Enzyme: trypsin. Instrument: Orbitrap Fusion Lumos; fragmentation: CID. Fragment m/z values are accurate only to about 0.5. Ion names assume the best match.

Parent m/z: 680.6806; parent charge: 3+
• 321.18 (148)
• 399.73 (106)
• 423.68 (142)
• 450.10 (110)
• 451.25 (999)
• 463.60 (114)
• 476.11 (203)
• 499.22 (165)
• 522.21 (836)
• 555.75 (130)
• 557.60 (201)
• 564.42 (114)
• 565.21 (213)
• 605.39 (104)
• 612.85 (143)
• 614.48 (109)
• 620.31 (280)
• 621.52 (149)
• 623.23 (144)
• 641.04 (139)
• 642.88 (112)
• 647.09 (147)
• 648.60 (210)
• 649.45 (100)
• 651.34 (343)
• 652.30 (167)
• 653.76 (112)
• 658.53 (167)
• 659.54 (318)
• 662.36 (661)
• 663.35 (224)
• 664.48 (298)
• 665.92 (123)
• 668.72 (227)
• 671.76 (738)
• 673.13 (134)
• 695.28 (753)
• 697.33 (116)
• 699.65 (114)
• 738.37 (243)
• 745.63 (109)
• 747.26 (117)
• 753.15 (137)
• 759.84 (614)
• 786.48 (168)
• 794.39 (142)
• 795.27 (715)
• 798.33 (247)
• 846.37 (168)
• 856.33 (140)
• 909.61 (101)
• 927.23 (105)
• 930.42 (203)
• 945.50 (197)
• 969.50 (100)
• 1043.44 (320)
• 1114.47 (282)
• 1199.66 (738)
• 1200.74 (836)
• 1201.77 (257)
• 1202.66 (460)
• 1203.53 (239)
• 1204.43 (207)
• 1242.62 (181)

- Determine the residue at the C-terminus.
  Lysine (K).

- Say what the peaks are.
  399.73 is y4^2, 451.25 is y1, 499.22 is y6^2, 522.21 is y2 or b6^2, 555.75 is y7^2, 612.85 is b8-18^2, 651.34 is y3, 652.30 is y3 iso1, 673.13 is y9^2, 695.28 is b9^2, 759.84 is b10^2, 786.48 is b11-18^2, 795.27 is b11^2, 798.33 is y4, 930.42 is b5, 1043.44 is b6, 1114.47 is b7, 1242.62 is b8

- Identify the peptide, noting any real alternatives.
  (tmtpro)-EM(ox)DSFLAQM(ox)EAK(tmtpro) (secure)

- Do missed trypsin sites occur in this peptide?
  No, none.

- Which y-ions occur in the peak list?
  y1, y3, y4, y6, y7 and y9.